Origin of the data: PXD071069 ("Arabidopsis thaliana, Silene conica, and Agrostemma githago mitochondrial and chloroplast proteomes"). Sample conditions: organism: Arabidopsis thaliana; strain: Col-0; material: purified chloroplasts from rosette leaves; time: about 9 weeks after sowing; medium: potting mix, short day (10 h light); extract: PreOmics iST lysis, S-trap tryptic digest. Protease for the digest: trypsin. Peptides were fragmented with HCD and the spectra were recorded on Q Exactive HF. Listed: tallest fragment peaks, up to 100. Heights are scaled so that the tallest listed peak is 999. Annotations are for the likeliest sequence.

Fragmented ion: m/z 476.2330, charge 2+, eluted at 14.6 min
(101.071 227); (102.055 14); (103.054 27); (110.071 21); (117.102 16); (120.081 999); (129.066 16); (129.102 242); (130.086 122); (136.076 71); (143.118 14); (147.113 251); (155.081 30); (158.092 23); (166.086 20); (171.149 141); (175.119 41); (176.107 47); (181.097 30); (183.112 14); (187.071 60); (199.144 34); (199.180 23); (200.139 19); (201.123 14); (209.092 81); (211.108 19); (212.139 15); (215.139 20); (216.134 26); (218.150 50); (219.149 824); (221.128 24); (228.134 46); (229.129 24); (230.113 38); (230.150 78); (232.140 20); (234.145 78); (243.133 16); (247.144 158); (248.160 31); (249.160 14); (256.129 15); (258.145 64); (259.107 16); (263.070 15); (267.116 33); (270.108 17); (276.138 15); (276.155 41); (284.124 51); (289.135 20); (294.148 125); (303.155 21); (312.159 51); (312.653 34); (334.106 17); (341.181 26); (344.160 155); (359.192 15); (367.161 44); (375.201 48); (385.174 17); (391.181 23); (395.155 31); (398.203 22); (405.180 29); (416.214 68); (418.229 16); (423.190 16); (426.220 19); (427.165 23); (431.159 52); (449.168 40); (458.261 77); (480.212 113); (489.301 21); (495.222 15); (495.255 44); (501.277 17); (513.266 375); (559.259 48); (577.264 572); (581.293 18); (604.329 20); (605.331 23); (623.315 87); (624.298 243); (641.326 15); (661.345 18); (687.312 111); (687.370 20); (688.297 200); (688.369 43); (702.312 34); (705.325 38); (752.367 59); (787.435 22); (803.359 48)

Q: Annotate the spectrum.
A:
147.113 y1 +K
294.148 y2 +M[Oxidation]
423.190 y3 +E
480.212 y4 +G
577.264 y5 +P
289.135 y5++
705.325 y6 +Q
247.144 b2 +FV
375.201 b3 +Q
129.102 y1-H2O
130.086 y1-NH3
230.150 y2-CH4SO
276.138 y2-H2O
359.192 y3-CH4SO
405.180 y3-H2O
416.214 y4-CH4SO
513.266 y5-CH4SO
559.259 y5-H2O
641.326 y6-CH4SO
687.312 y6-H2O
688.297 y6-NH3
344.160 y6-H2O++
219.149 a2
155.081 int PG
187.071 int GE
200.139 int VQ-CO
228.134 int VQ
284.124 int PGE
334.106 int GEM[Oxidation]
431.159 int PGEM[Oxidation]
101.071 imm. Q
102.055 imm. E
120.081 imm. F

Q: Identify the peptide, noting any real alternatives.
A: FVQPGEM[Oxidation]K (very strong, 99%)

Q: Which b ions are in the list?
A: b2 and b3.

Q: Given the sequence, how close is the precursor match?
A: Since the calculated m/z is 476.2339, the error works out to -1.8 ppm.